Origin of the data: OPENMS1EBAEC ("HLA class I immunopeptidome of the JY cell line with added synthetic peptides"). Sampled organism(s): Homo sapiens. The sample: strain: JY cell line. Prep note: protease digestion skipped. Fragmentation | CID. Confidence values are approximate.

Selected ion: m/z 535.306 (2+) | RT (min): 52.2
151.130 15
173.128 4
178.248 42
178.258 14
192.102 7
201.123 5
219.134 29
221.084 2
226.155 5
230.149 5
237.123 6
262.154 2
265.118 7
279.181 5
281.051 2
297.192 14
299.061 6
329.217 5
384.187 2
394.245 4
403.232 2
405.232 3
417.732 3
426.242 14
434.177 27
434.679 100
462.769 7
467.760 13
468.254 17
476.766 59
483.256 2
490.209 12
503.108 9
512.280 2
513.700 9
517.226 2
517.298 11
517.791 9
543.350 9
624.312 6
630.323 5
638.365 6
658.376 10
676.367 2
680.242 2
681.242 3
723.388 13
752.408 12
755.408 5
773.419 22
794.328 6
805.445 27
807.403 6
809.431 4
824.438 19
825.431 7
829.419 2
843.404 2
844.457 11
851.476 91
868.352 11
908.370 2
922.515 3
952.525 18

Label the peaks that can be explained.
219.134: y2, 676.367: y6, 773.419: y7, 844.457: y8, 226.155: b2, 297.192: b3, 394.245: b4, 638.365: b6, 752.408: b7, 851.476: b8, 426.242: b8^2+, 952.525: b9, 476.766: b9^2+, 201.123: y2-18, 755.408: y7-18, 279.181: b3-18, 417.732: b8-17^2+, 467.760: b9-18^2+, 468.254: b9-17^2+, 624.312: int PAPPFN

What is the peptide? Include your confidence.
  KPAPPFNVTV	99%